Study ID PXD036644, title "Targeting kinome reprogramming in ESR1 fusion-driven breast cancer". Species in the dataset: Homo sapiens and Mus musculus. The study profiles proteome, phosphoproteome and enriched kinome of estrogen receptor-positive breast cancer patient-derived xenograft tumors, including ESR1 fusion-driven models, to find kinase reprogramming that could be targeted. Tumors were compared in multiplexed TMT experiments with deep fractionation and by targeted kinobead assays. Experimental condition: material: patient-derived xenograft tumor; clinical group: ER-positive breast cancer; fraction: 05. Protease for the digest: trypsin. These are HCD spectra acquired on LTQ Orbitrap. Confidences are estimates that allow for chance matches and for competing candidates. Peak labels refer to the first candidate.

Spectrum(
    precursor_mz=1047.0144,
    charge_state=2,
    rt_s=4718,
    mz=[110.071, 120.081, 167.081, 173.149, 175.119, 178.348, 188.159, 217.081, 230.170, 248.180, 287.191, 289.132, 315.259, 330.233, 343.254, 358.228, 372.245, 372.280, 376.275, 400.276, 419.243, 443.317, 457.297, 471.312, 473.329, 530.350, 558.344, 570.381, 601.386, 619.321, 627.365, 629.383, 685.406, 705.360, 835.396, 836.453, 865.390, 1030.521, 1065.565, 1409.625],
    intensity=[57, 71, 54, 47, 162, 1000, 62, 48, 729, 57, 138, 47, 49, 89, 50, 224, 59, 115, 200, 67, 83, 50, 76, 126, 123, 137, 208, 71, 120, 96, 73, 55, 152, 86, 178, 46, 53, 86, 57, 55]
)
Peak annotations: y1 at 175.12, y3 at 419.24, y5 at 619.32, y7 at 835.40, b1 at 287.19, b2 at 400.28, b3 at 457.30, b4 at 570.38, b5 at 685.41, b8 at 1030.52, y2-NH3 at 289.13, a2 at 372.28, intact tag at 230.17
Best hit: (+229.16)-GIGLDESELDSEAELMR [very strong]
Molecular formula: C84[13C]4H146N21[15N]O34S; Calculated mass: 2092.0197 Da; Backbone bonds with an ion: 10 of 16; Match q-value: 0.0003; Species: Homo sapiens; Neutral mass: 2092.014 Da; Order not shown by the fragments: E6-E8, L9-D10, S11-E12, A13-E14, L15-M16